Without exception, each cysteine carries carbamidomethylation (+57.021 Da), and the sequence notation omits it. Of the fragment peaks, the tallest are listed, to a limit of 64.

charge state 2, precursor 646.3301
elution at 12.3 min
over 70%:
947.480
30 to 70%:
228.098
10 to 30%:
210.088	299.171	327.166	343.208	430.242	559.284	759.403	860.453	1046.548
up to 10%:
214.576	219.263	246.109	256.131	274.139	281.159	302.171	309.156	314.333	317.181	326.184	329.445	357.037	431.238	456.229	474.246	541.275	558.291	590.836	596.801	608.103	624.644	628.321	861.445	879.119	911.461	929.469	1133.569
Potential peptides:
1. ASSVSTK(lac)ESPAR	75%
What each peak is:
947.480 y8
228.098 b3-H2O
860.453 y7
559.284 y5
430.242 y4
759.403 y6
343.208 y3
1046.548 y9
327.166 b4-H2O
1133.569 y10
246.109 b3
929.469 y8-H2O
256.131 internal-SPA
274.139 internal-SSV
326.184 y3-NH3
558.291 y10-H2O^2+
302.171 internal-TK(lac)
474.246 y8^2+
541.275 y5-H2O

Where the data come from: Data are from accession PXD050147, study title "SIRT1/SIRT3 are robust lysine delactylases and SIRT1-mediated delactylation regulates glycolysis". The sample was obtained from Homo sapiens. Sample details: strain: HepG2; material: cells; health: hepatoblastoma; genotype: SIRT1 knockout; extract: lysine lactylation peptide enrichment (pan anti-Kla). Enzymatic digestion was performed using trypsin. Spectra were acquired by HCD fragmentation; the instrument was Q Exactive HF.